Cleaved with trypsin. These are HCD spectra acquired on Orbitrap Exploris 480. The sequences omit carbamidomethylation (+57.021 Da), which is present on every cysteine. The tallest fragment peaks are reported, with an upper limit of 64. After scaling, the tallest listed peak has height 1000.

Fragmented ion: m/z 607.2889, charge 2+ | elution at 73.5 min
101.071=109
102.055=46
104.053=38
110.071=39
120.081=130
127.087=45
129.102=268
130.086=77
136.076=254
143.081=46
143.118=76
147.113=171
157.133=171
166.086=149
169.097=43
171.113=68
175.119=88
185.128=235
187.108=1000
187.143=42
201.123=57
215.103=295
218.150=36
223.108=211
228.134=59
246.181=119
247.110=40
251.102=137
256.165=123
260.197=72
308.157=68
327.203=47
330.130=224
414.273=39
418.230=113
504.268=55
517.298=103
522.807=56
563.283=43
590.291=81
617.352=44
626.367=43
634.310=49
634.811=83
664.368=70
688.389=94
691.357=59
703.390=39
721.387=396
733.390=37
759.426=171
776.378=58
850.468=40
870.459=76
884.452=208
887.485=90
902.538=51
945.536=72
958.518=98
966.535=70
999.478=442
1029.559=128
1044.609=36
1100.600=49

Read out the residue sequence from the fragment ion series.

Since the precursor at m/z 607.2889 has charge 2+, its neutral mass is 1212.563 Da.

Here is the y series, read from the C-terminus and starting from water plus a proton (19.018):
y1 147.113: +128.095 = K
y2 246.181: +99.068 = V
y4 418.230: +172.049 = a gap that could be D + G
y5 517.298: +99.068 = V
y6 664.368: +147.070 = F
y7 721.387: +57.019 = G
y8 884.452: +163.065 = Y
y9 999.478: +115.026 = D
Beyond the last y ion, up to the whole peptide (MH+): 214.09 = a gap that could be D + V

The b series goes from the N-terminus, and its starting value is a proton (1.007):
b2 215.103: +214.096 = a gap that could be D + V
b3 330.130: +115.027 = D

The steps fix [214.096 Da]DYGFV[172.049 Da]VK, where a mass stands for residues that they leave open.

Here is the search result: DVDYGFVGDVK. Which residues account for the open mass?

214.096: DV, 214.095 by calculation
172.049: GD, 172.048 by calculation
The peptide's calculated mass is 1212.566 Da.

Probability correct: 0.99
Assigned peaks: 147.113 (y1), 246.181 (y2), 418.230 (y4), 517.298 (y5), 664.368 (y6), 721.387 (y7), 884.452 (y8), 999.478 (y9), 215.103 (b2), 330.130 (b3), 129.102 (y1-H2O), 130.086 (y1-NH3), 187.108 (a2), 120.081 (Imm-F), 136.076 (Imm-Y)
Probable second peptide in the scan: LAAAQAAIEDLK (2+), giving 185.128 (b2), 256.165 (b3), 260.197 (y2), 327.203 (b4), 504.268 (y4), 617.352 (y5), 688.389 (y6), 759.426 (y7), 887.485 (y8), 958.518 (y9), 1029.559 (y10), 1100.600 (y11)